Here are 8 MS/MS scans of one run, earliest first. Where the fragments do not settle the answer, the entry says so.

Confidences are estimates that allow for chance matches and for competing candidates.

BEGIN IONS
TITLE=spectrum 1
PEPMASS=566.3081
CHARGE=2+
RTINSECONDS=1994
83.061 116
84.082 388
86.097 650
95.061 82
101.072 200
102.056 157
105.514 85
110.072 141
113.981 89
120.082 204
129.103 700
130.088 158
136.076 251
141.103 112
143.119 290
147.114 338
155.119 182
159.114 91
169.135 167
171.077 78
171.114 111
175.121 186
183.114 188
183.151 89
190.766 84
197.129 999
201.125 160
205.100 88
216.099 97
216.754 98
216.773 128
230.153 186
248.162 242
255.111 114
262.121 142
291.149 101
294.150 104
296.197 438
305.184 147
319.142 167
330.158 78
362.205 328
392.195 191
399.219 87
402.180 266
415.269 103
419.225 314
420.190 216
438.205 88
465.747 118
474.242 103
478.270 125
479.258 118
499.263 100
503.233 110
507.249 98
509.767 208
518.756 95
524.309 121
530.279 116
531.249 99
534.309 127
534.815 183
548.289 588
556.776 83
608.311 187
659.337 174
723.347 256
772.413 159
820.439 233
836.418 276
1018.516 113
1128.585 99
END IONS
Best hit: unknown

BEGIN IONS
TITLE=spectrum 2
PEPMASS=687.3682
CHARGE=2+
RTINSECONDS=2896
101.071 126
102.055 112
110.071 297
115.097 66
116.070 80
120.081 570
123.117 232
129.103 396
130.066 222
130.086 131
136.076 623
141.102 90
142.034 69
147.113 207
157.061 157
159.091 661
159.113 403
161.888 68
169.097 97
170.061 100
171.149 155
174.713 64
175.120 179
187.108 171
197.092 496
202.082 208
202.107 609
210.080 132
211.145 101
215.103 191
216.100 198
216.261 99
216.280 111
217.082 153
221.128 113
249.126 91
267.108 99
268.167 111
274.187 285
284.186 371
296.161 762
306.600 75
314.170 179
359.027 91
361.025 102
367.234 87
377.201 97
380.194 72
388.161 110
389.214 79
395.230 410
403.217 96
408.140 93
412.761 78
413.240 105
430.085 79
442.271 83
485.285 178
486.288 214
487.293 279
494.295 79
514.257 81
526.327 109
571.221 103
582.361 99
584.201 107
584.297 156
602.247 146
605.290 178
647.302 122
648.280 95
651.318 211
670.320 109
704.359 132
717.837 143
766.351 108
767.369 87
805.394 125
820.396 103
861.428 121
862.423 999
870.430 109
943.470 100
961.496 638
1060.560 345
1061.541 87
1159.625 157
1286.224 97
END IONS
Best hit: (ac)-TAVVVGTVTDDVR
Chance of being right: 0.40
Alternative assignments: something unlisted, probability 0.60
Fragment ions:
* 116.070 = a1
* 175.120 = y1
* 187.108 = a2
* 197.092 = b2-H2O
* 215.103 = b2
* 274.187 = y2
* 296.161 = b3-H2O
* 314.170 = b3
* 389.214 = y3
* 395.230 = b4-H2O
* 413.240 = b4
* 494.295 = b5-H2O
* 605.290 = y5
* 704.359 = y6
* 862.423 = y8
* 961.496 = y9
* 1060.560 = y10
* 1159.625 = y11

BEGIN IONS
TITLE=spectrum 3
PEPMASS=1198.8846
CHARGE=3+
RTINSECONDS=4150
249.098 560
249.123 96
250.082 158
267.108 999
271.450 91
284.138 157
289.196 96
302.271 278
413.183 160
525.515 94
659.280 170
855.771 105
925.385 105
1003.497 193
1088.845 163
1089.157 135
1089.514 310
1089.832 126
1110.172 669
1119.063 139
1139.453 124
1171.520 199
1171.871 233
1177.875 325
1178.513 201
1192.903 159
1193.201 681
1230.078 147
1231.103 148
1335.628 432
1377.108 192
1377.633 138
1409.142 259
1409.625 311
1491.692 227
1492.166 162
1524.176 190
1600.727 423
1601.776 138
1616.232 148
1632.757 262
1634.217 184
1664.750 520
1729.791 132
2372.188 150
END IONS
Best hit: EHPWEVM(ox)PDLYFYRDPEEIEKEEQAAAEK
Chance of being right: 0.40
Alternative assignments: something unlisted, probability 0.60
Fragment ions:
* 249.098 = b2-H2O
* 267.108 = b2
* 413.183 = internal PWE
* 659.280 = internal PWEVM(ox)
* 925.385 = b7
* 1003.497 = y9
* 1110.172 = y27 3+
* 1193.201 = precursor-NH3 3+
* 1335.628 = y22 2+
* 1409.142 = y23 2+
* 1616.232 = y26 2+
* 1632.757 = y27-CH4SO 2+
* 1664.750 = y27 2+

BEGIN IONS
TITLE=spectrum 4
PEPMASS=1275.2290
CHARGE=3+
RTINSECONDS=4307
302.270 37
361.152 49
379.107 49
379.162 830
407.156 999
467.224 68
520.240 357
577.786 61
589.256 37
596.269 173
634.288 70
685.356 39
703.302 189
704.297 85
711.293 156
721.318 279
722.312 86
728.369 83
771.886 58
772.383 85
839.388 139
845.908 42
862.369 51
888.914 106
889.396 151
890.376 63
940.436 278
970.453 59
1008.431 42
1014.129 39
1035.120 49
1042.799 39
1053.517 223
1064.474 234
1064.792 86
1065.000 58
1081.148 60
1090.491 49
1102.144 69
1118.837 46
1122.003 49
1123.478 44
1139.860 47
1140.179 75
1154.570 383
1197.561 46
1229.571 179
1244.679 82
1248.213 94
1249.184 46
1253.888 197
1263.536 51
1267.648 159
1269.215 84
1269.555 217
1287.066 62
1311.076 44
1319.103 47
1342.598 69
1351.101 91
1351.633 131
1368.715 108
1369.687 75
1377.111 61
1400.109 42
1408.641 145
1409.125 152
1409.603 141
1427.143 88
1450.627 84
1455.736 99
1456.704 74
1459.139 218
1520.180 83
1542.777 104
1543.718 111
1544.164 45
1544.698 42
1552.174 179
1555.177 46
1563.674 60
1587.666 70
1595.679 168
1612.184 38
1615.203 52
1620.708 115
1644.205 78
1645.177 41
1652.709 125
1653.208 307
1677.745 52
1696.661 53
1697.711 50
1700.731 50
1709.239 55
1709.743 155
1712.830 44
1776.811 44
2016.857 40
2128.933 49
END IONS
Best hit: unknown

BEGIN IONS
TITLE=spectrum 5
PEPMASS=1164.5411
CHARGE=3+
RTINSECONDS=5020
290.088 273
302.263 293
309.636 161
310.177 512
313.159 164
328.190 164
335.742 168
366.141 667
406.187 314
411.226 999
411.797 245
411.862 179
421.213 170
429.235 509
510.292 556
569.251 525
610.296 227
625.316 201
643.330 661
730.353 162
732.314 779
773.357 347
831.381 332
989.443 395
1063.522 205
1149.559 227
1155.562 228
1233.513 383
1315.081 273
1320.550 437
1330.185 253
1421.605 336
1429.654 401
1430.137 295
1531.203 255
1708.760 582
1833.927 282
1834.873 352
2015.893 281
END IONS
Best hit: (ac)-ATLTVDKSSSTVYM(ox)QLSSLTSEDSAVYYC(cam)AR
Chance of being right: 0.40
Alternative assignments: something unlisted, probability 0.60
Fragment ions:
* 310.177 = b3-H2O
* 328.190 = b3
* 406.187 = y3
* 411.226 = b4-H2O
* 421.213 = b8-NH3 2+
* 429.235 = b4
* 510.292 = b5-H2O
* 569.251 = y4
* 625.316 = b6-H2O
* 643.330 = b6
* 732.314 = y5
* 831.381 = y6
* 989.443 = y8
* 1233.513 = y10
* 1320.550 = y11
* 1421.605 = y12
* 1708.760 = y15

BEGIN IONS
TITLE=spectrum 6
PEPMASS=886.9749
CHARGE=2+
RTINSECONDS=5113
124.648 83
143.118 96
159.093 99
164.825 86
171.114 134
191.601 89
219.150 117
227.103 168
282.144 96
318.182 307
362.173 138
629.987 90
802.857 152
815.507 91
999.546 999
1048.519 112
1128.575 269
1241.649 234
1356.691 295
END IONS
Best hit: AVFVDLEPTVIDE(cam)IR
Chance of being right: 0.20
Alternative assignments: AVFVDLEPTVID(cam)EIR, probability 0.20; something unlisted, probability 0.60
The site of the modification is ambiguous.
Fragment ions (best match):
* 143.118 = a2
* 171.114 = b2
* 227.103 = internal EP
* 318.182 = b3
* 362.173 = internal FVD
* 999.546 = y8
* 1128.575 = y9
* 1241.649 = y10
* 1356.691 = y11

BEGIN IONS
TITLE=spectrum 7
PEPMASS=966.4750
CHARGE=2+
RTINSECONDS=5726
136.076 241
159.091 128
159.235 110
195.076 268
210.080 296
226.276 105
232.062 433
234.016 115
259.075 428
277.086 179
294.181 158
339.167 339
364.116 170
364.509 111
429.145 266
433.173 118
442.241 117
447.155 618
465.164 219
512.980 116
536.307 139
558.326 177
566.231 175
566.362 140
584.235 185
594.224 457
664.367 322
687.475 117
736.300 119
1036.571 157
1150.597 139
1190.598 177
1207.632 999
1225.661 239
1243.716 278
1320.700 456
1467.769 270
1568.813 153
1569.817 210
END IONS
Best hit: (ac)-M(ox)SSTFIGNSTAIQELFK
Chance of being right: 0.90
Alternative assignments: n/a
Modifications: acetylation on the N-terminus and oxidation on M1 | Molecular formula: C85H134N20O29S | Mass error: +0.4 ppm | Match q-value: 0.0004 | Order taken from the database: M1-S2, S9-I12, E14-L15, F16-K17
Fragment ions:
* 259.075 = b2-H2O
* 277.086 = b2
* 294.181 = y2
* 364.116 = b3
* 447.155 = b4-H2O
* 465.164 = b4
* 536.307 = y4
* 594.224 = b5-H2O
* 664.367 = y5
* 1036.571 = y9
* 1150.597 = y10
* 1190.598 = y11-NH3
* 1207.632 = y11
* 1320.700 = y12
* 1467.769 = y13
* 1568.813 = y14
* 1569.817 = y14 M+1

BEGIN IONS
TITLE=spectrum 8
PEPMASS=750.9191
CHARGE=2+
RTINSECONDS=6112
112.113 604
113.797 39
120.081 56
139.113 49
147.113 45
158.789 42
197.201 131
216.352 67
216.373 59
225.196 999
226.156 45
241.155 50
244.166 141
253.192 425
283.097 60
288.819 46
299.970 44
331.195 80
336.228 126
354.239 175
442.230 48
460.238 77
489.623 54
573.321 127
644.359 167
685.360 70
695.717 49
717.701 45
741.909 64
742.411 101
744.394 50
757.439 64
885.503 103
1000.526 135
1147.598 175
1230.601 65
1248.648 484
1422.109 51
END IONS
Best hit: (+26)-ILTFDQLALESPK
Chance of being right: 0.80
Alternative assignments: something unlisted, probability 0.20
Fragment ions:
* 112.113 = a1
* 120.081 = F immonium
* 147.113 = y1
* 225.196 = a2
* 226.156 = y2-H2O
* 244.166 = y2
* 253.192 = b2
* 331.195 = y3
* 336.228 = b3-H2O
* 354.239 = b3
* 442.230 = y4-H2O
* 460.238 = y4
* 573.321 = y5
* 644.359 = y6
* 741.909 = precursor-H2O 2+
* 742.411 = precursor-NH3 2+
* 744.394 = b6
* 757.439 = y7
* 885.503 = y8
* 1000.526 = y9
* 1147.598 = y10
* 1248.648 = y11

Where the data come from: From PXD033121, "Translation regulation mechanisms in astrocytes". The sample was prepared from Mus musculus. The digest was prepared with trypsin. Spectra were acquired by HCD fragmentation; the instrument was Q Exactive HF.